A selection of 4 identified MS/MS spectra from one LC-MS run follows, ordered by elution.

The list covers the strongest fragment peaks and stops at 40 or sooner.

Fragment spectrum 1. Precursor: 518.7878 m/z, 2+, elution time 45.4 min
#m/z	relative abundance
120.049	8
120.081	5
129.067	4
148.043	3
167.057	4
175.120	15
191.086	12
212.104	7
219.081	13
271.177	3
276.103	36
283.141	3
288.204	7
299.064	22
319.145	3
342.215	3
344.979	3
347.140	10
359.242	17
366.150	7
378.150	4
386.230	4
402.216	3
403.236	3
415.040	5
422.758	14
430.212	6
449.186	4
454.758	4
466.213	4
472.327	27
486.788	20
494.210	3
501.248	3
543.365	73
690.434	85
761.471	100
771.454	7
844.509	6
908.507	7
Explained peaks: 175.12: y1, 288.20: y2, 359.24: y3, 472.33: y4, 543.37: y5, 690.43: y6, 761.47: y7, 908.51: y8, 454.76: y8^2, 129.07: b2, 276.10: b3, 347.14: b4, 494.21: b5, 271.18: y2-NH3, 342.22: y3-NH3, 844.51: y8-CH4SO, 422.76: y8-CH4SO^2, 212.10: b3-CH4SO, 283.14: b4-CH4SO, 430.21: b5-CH4SO, 501.25: b6-CH4SO, 319.15: a4, 466.21: a5, 486.79: parent-CH4SO^2, 191.09: internal-AM(+15.99)-CO, 219.08: internal-AM(+15.99), 366.15: internal-M(+15.99)AF, 403.24: internal-AFAL, 120.08: Imm-F
Assignment: GAM(+15.99)AFALAIR [very high]

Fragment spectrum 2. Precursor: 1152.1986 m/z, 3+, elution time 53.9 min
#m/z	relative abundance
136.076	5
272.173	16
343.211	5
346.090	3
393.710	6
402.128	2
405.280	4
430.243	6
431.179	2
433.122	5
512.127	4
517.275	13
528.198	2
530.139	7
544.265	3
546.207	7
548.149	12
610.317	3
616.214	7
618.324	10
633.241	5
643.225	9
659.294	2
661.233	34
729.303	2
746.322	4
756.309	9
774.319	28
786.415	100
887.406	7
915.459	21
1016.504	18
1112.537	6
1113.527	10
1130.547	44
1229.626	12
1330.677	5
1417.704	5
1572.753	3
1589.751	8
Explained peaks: 272.17: y2, 343.21: y3, 430.24: y4, 517.28: y5, 618.32: y6, 786.42: y8, 393.71: y8^2, 915.46: y9, 1016.50: y10, 1130.55: y11, 1229.63: y12, 1330.68: y13, 1417.70: y14, 1589.75: y16, 346.09: b3, 433.12: b4, 548.15: b5, 661.23: b6, 774.32: b7, 887.41: b8, 1112.54: y11-H2O, 1113.53: y11-NH3, 530.14: b5-H2O, 643.23: b6-H2O, 756.31: b7-H2O, 633.24: a6, 746.32: a7, 402.13: internal-NDGD, 431.18: internal-DSDL, 136.08: Imm-Y
Assignment: DDDSDLILNDGDISLTYGDSTVNTEPATSSAPR [very high]

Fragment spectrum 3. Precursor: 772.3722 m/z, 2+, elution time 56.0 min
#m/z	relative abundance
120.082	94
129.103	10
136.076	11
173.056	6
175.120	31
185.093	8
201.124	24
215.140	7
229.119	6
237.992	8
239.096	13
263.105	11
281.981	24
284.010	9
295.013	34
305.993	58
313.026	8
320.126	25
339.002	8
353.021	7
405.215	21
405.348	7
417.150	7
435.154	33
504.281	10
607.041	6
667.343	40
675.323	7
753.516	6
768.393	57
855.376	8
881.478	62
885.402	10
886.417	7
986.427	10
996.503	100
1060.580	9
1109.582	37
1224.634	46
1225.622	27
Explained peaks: 175.12: y1, 405.22: y3, 504.28: y4, 667.34: y5, 768.39: y6, 881.48: y7, 996.50: y8, 1109.58: y9, 173.06: b2, 320.13: b3, 435.15: b4, 201.12: internal-VT, 215.14: internal-LT, 229.12: internal-DL, 263.11: internal-FD, 120.08: Imm-F, 136.08: Imm-Y
Assignment: DGFDLDLTYVTER [very high]

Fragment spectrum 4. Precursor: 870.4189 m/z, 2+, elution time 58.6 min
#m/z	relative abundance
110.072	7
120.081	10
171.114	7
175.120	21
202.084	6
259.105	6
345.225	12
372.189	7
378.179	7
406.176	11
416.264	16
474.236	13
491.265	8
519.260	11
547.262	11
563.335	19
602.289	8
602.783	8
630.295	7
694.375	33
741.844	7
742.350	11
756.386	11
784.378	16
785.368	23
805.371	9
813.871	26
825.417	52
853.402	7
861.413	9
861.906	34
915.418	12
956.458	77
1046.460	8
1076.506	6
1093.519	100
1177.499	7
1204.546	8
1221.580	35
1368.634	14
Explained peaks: 175.12: y1, 345.23: y3, 416.26: y4, 563.34: y5, 694.38: y6, 825.42: y7, 956.46: y8, 1093.52: y9, 547.26: y9^2, 1221.58: y10, 1368.63: y11, 741.84: y12^2, 785.37: y13^2, 813.87: y14^2, 171.11: b2, 372.19: b4, 519.26: b5, 784.38: b7, 915.42: b8, 1046.46: b9, 1177.50: b10, 1204.55: y10-NH3, 602.78: y10-NH3^2, 630.30: b6-NH3, 491.27: a5, 756.39: a7, 861.41: parent-H2O^2, 861.91: parent-NH3^2, 202.08: internal-SN, 259.11: internal-GSN, 406.18: internal-GSNF, 110.07: Imm-H, 120.08: Imm-F, 742.35: y12^2 13C
Assignment: IGSNFQHMMMFAGLR [very high]

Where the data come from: Source species: Homo sapiens. The sample was digested using trypsin. The method of fragmentation was HCD.